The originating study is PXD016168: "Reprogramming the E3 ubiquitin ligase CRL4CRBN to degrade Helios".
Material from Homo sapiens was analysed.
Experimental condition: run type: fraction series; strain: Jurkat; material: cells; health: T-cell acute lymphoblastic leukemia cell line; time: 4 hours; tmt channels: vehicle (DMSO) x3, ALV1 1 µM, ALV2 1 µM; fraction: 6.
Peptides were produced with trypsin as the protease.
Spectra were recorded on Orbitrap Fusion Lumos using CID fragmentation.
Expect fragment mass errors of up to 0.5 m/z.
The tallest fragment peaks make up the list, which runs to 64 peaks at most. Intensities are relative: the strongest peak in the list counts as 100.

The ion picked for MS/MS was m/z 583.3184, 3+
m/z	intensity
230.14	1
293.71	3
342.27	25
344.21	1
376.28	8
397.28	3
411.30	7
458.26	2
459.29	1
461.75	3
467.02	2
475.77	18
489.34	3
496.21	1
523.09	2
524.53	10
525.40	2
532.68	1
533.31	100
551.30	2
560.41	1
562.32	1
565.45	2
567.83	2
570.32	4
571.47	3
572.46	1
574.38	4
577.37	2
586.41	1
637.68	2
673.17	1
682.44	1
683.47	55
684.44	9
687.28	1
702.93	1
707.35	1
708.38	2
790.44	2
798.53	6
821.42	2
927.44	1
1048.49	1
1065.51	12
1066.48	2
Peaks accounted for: 376.28: y1+ +K[TMT6plex], 489.34: y2+ +L, 293.71: y3++ +P, 683.47: y4+ +P, 342.27: y4++, 798.53: y5+ +D, 570.32: b3+ +[TMT6plex]-NPE, 821.42: b5+ +NH, 411.30: b5++, 475.77: b6++ +E, 1065.51: b7+ +D, 524.53: b7-H2O++ or y7-NH3++, 1066.48: b7+ isotope
Proposed peptide: [TMT6plex]-NPENHEDPPLK[TMT6plex]
Confidence in the match: 99%
PTMs: a TMT 6/10/11-plex tag on the N-terminus and a TMT 6/10/11-plex tag on K11; Formula: C71[13C]8H124N18[15N]2O24; Theoretical neutral mass: 1746.9306 Da; Error: +1.6 ppm; Backbone bonds with an ion: 7 of 10; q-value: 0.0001; From protein: tRNA (guanine(37)-N(1))-methyltransferase (TRMT5, Q32P41); Taxon: Homo sapiens; Neutral mass: 1746.933 Da; Order not fixed by the main ion series: N1-E3, N4-H5